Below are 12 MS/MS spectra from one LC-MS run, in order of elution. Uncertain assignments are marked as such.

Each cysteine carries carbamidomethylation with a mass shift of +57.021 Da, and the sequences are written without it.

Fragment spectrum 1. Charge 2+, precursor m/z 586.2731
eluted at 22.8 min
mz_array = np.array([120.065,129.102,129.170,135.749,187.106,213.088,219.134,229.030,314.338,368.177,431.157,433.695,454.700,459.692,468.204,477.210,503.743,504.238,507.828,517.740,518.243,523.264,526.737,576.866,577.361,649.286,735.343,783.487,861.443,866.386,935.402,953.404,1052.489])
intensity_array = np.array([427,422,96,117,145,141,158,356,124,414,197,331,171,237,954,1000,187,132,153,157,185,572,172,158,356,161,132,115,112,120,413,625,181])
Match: KEQHPDMSVT
Confidence: 99%
Formula: C48H78N14O18S
Share of listed intensity explained: 70%
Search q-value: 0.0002
Assigned peaks: 120.065 y1; 187.106 internal-SV; 213.088 internal-PD; 219.134 y2; 368.177 b6 2+; 431.157 internal-PDMS; 433.695 b7 2+; 468.204 b8-H2O 2+; 477.210 b8 2+; 517.740 b9-H2O 2+; 518.243 b9-H2O 2+ M+1; 523.264 b4; 526.737 b9 2+; 649.286 y6; 735.343 b6; 866.386 b7; 935.402 b8-H2O; 953.404 b8; 1052.489 b9

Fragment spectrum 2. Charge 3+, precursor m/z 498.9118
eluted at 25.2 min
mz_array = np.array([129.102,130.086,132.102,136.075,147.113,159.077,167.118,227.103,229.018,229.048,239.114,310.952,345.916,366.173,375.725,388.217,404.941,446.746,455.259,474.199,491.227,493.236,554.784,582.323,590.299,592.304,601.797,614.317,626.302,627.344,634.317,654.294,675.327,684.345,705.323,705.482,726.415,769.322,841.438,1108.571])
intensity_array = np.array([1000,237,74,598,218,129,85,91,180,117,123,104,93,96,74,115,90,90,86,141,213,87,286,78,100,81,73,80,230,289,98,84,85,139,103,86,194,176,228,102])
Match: KM(+15.99)TNYDVEHTIK
Confidence: 90%
Formula: C64H103N17O22S
Share of listed intensity explained: 56%
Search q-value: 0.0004
Assigned peaks: 129.102 y1-H2O; 130.086 y1-NH3; 136.075 immonium Y; 147.113 y1; 474.199 b4-NH3; 491.227 b4; 493.236 p-NH3 3+; 601.797 y10-NH3 2+; 627.344 y5; 654.294 b5; 705.323 b6-CH4SO; 726.415 y6; 769.322 b6; 841.438 y7

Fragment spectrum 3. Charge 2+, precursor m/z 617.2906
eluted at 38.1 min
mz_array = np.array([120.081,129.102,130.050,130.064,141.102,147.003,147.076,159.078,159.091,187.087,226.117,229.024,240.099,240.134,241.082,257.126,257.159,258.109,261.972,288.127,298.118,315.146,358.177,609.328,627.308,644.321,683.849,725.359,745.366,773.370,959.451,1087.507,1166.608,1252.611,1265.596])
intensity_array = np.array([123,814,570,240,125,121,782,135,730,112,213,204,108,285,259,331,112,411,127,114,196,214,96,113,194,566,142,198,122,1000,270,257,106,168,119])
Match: KESEAVEWQQ
Confidence: 90%
Formula: C53H80N14O20
Share of listed intensity explained: 58%
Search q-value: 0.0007
Assigned peaks: 130.050 y1-NH3; 147.076 y1; 159.091 immonium W; 240.134 b2-H2O; 257.126 y2-H2O; 258.109 y2-NH3; 315.146 internal-WQ; 627.308 b6-NH3; 644.321 b6; 773.370 b7; 959.451 b8; 1087.507 b9

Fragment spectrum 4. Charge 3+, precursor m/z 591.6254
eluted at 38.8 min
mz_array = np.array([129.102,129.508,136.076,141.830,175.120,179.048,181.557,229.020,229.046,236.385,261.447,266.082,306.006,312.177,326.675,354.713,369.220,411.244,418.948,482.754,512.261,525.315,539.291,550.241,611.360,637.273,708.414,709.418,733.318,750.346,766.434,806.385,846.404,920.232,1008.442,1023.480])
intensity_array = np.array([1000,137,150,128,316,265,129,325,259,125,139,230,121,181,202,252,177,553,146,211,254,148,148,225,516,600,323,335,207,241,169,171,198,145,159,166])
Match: KLTDHGLEEISSCRQ
Confidence: 90%
Formula: C72H121N23O27S
Share of listed intensity explained: 16%
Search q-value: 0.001
Assigned peaks: 326.675 b6 2+; 512.261 b9 2+; 550.241 y4; 637.273 y5; 1008.442 y8

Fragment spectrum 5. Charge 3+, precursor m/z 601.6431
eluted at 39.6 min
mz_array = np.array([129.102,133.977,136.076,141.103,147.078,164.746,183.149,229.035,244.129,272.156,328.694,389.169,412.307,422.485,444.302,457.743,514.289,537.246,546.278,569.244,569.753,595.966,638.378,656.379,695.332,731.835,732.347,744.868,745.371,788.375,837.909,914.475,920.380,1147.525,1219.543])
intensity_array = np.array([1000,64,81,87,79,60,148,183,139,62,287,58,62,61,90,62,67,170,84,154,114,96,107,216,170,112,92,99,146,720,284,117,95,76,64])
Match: KVSVNSLCSGDPDRRL
Confidence: 90%
Formula: C73H127N25O26S
Share of listed intensity explained: 40%
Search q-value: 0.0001
Assigned peaks: 328.694 y5 2+; 444.302 y3; 595.966 p-NH3 3+; 656.379 y5; 695.332 y12 2+; 744.868 y13 2+; 745.371 y13 2+ M+1; 788.375 y14 2+; 837.909 y15 2+; 1147.525 b11

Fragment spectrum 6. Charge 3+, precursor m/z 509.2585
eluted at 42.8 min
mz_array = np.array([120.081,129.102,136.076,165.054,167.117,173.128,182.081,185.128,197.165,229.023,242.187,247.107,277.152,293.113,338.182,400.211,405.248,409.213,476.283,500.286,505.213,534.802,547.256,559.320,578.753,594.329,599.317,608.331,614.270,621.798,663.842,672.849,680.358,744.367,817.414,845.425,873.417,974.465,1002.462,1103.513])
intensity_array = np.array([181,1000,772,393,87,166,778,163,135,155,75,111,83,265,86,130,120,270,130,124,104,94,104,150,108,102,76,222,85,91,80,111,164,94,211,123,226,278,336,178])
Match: KITPGARGAFSEEY
Confidence: 90%
Formula: C68H104N18O22
Share of listed intensity explained: 34%
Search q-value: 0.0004
Assigned peaks: 120.081 immonium F; 136.076 immonium Y; 182.081 y1; 242.187 b2; 293.113 y2-H2O; 500.286 b10 2+; 534.802 b11-H2O 2+; 599.317 b12-H2O 2+; 608.331 b12 2+; 663.842 b13-H2O 2+; 672.849 b13 2+

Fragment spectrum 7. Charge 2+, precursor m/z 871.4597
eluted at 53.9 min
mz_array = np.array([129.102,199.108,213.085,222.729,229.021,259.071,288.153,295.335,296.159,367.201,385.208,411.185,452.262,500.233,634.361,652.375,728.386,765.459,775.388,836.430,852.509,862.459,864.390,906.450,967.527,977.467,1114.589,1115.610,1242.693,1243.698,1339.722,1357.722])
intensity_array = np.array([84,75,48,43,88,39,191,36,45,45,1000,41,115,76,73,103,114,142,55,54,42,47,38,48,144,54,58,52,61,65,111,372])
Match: KSVHSLISDFKDPPTA
Confidence: 99%
Formula: C78H124N20O25
Share of listed intensity explained: 83%
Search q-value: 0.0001
Assigned peaks: 199.108 b2-NH3; 213.085 internal-DP; 288.153 y3; 296.159 internal-PPT; 367.201 y4-H2O; 385.208 y4; 411.185 internal-DPPT; 452.262 b4; 500.233 y5; 634.361 b6-H2O; 652.375 b6; 765.459 b7; 775.388 y7; 852.509 b8; 862.459 p-H2O 2+; 967.527 b9; 977.467 y9; 1114.589 b10; 1242.693 b11; 1243.698 b11 M+1; 1339.722 b12-H2O; 1357.722 b12

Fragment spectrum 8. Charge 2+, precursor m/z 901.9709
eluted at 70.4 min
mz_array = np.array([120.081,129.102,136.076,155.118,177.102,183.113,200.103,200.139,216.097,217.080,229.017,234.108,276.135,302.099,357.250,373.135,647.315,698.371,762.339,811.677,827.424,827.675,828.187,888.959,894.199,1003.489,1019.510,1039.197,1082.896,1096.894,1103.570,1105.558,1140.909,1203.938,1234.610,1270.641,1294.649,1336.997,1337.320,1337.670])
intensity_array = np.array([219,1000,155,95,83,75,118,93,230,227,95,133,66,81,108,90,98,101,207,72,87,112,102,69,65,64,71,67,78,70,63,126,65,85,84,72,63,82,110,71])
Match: KVLCGGDIYVPEDPKL
Confidence: 60%
Assigned peaks: 136.076 immonium Y; 357.250 y3; 698.371 y6; 827.424 b15-H2O 2+; 1105.558 b10

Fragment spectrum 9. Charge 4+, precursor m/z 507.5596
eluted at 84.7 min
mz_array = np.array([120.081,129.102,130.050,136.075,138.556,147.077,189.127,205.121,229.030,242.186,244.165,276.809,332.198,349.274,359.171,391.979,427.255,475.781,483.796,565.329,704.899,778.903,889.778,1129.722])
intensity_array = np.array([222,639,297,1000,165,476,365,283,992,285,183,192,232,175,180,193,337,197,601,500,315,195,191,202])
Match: KRLQQAQLYPIAIFIKP
Confidence: 90%
Formula: C97H159N25O22
Share of listed intensity explained: 37%
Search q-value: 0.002
Assigned peaks: 120.081 immonium F; 136.075 immonium Y; 244.165 y2; 332.198 internal-AIF; 427.255 b7 2+; 483.796 b8 2+; 565.329 b9 2+

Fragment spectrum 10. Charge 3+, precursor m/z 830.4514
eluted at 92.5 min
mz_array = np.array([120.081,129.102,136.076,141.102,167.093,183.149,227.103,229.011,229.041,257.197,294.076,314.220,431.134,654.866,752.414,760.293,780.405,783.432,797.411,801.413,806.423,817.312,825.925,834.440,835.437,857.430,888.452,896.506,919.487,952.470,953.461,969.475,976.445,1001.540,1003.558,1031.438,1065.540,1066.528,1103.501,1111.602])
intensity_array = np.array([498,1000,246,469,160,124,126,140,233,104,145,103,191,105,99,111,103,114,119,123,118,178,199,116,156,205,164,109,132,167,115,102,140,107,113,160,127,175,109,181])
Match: KLQNLDALTNLTVLSM(+15.99)QSNRLT
Confidence: 60%
Assigned peaks: 654.866 b12-NH3 2+; 783.432 b7; 797.411 y14 2+; 801.413 y7-CH4SO; 888.452 y8-CH4SO; 896.506 b8; 952.470 y8; 1065.540 y9; 1111.602 b10

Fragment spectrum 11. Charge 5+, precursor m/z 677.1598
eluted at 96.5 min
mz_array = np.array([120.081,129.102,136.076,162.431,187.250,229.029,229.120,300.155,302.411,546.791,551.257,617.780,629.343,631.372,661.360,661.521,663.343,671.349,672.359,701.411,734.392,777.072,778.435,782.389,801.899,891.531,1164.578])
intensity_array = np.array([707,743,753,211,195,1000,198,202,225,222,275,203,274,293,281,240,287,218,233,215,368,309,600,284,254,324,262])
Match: KKM(+15.99)GDHLTNLHRLGGPEAGLGEYLFERLTL
Confidence: 60%
Assigned peaks: 120.081 immonium F; 129.102 b2 2+; 136.076 immonium Y; 300.155 internal-LGE; 631.372 y5; 778.435 y6; 891.531 y7; 1164.578 b22 2+

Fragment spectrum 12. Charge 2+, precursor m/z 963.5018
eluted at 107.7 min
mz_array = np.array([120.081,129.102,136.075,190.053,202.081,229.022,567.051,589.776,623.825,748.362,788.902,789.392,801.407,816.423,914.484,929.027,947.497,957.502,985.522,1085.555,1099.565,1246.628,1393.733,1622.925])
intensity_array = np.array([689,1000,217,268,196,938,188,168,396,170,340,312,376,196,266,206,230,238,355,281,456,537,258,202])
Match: KAGATSEGVLANFFNSLLS
Confidence: 90%
Formula: C86H136N22O28
Share of listed intensity explained: 49%
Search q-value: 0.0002
Assigned peaks: 120.081 immonium F; 202.081 internal-NS; 623.825 b13 2+; 788.902 b16-H2O 2+; 789.392 b16-NH3 2+; 801.407 b9; 914.484 b10; 985.522 b11; 1099.565 b12; 1246.628 b13; 1393.733 b14

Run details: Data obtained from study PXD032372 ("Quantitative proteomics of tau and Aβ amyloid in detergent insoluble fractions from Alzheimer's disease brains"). The biological material was derived from Homo sapiens. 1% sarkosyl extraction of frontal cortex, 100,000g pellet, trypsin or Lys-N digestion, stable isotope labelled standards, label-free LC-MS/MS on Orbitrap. Sample details: material: frontal cortex; clinical group: Alzheimer's disease. Enzymatic digestion was performed using Lys-N. MS/MS on Orbitrap Eclipse, fragmentation by HCD.